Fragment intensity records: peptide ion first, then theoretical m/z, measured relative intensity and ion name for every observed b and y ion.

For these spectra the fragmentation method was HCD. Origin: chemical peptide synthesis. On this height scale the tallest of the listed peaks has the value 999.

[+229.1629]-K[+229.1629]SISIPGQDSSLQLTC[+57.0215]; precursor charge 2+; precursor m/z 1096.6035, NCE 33
(179.05;380) = y1
(280.10;460) = y2
(393.18;120) = y3
(521.24;80) = y4
(587.43;190) = b1
(634.32;20) = y5
(635.40;130) = b8^2
(674.46;110) = b2
(692.91;589) = b9^2
(736.43;260) = b10^2
(779.95;649) = b11^2
(787.54;200) = b3
(836.49;440) = b12^2
(874.58;539) = b4
(900.52;939) = b13^2
(957.06;220) = b14^2
(987.66;999) = b5
(1007.58;80) = b15^2
(1141.73;30) = b7
(1205.55;170) = y11
(1269.79;60) = b8
(1384.82;80) = b9
(1471.85;30) = b10
(1558.88;30) = b11
(1671.97;30) = b12

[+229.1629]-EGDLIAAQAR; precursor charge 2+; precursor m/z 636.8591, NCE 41
(175.12;559) = y1
(246.16;100) = y2
(359.21;190) = b1
(374.21;60) = y3
(416.23;60) = b2
(445.25;90) = y4
(516.29;130) = y5
(531.26;999) = b3
(629.37;90) = y6
(644.35;869) = b4
(742.46;500) = y7
(757.43;470) = b5
(828.47;360) = b6
(857.48;40) = y8
(899.50;150) = b7
(914.51;210) = y9
(1027.56;40) = b8

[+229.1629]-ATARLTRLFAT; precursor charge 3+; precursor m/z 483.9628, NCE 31
(120.07;940) = y1
(191.10;353) = y2
(301.21;176) = b1
(315.20;999) = b4^2
(371.74;59) = b5^2
(402.26;176) = b2
(422.27;118) = b6^2
(473.29;235) = b3
(500.32;118) = b7^2
(524.82;118) = y9^2
(575.34;118) = y10^2
(630.39;118) = b9^2
(708.40;235) = y6
(821.49;470) = y7

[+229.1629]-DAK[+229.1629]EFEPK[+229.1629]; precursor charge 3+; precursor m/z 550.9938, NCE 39
(237.17;30) = y2^2
(345.20;360) = b1
(376.28;170) = y1
(387.25;70) = b3^2
(416.23;100) = b2
(451.77;290) = b4^2
(473.33;999) = y2
(525.31;160) = b5^2
(589.83;350) = b6^2
(602.37;70) = y3
(618.37;70) = y6^2
(638.35;40) = b7^2
(653.89;190) = y7^2
(749.44;589) = y4
(773.49;10) = b3
(878.48;50) = y5
(902.53;40) = b4
(1049.60;20) = b5
(1178.65;50) = b6

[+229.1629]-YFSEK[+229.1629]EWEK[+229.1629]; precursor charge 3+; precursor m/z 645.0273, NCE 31
(376.28;649) = y1
(393.23;569) = b1
(505.32;310) = y2
(540.30;210) = b2
(557.32;370) = b5^2
(589.35;819) = y5^2
(621.84;999) = b6^2
(627.33;100) = b3
(653.87;110) = y6^2
(691.40;490) = y3
(697.39;450) = y7^2
(714.88;250) = b7^2
(756.38;270) = b4
(770.92;889) = y8^2
(779.40;470) = b8^2
(820.44;170) = y4
(1242.68;20) = b6

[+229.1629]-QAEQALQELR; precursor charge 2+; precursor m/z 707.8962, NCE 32
(175.12;639) = y1
(288.20;999) = y2
(358.23;629) = b1
(417.25;60) = y3
(429.27;240) = b2
(529.29;10) = y9^2
(545.30;90) = y4
(558.31;370) = b3
(658.39;150) = y5
(686.37;420) = b4
(729.43;200) = y6
(757.40;719) = b5
(857.48;270) = y7
(870.49;450) = b6
(986.53;180) = y8
(998.55;240) = b7
(1057.56;490) = y9
(1127.59;420) = b8
(1240.67;160) = b9

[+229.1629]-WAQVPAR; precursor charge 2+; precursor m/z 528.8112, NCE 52
(175.12;999) = y1
(246.16;50) = y2
(343.21;360) = y3
(416.25;519) = b1
(442.28;70) = y4
(487.29;609) = b2
(570.34;30) = y5
(615.35;440) = b3
(641.37;80) = y6
(714.41;30) = b4

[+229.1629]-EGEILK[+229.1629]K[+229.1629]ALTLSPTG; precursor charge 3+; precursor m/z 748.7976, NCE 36
(177.09;164) = y2
(274.14;999) = y3
(359.21;131) = b1
(361.17;229) = y4
(416.23;33) = b2
(545.28;131) = b3
(564.86;82) = b6^2
(737.47;33) = y10^2
(743.48;262) = b7^2
(771.45;49) = b5
(779.00;229) = b8^2
(794.02;33) = y11^2
(835.54;229) = b9^2
(850.56;82) = y12^2
(886.07;377) = b10^2
(942.61;229) = b11^2
(943.59;115) = y14^2
(986.13;426) = b12^2
(1128.70;16) = b6

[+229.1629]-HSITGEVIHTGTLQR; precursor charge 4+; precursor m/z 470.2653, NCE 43
(175.12;192) = y1
(184.12;256) = b1^2
(227.63;128) = b2^2
(284.18;64) = b3^2
(303.18;38) = y2
(334.70;13) = b4^2
(363.21;38) = b5^2
(367.23;999) = b1
(406.72;64) = y7^2
(416.26;64) = y3
(427.73;51) = b6^2
(454.26;589) = b2
(517.31;38) = y4
(567.35;90) = b3
(574.33;205) = y5
(675.38;320) = y6
(725.41;26) = b5
(812.44;218) = y7
(854.46;77) = b6
(925.52;77) = y8

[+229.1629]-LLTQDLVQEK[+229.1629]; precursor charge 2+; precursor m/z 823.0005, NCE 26
(343.25;729) = b1
(376.28;619) = y1
(456.34;659) = b2
(505.32;310) = y2
(557.39;300) = b3
(595.33;20) = y8^2
(633.38;569) = y3
(685.44;220) = b4
(732.45;330) = y4
(800.47;999) = b5
(845.53;829) = y5
(913.56;280) = b6
(960.56;260) = y6
(1012.62;400) = b7
(1088.61;200) = y7
(1140.68;180) = b8
(1189.66;430) = y8
(1269.73;250) = b9
(1302.75;400) = y9

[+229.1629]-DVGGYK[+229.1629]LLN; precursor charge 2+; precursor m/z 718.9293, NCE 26
(345.20;260) = b1
(444.27;210) = b2
(501.29;50) = b3
(539.82;250) = b6^2
(558.31;40) = b4
(596.36;410) = b7^2
(652.90;999) = b8^2
(716.49;60) = y4
(721.37;80) = b5
(936.57;60) = y6
(993.59;290) = y7
(1092.66;240) = y8
(1191.71;50) = b7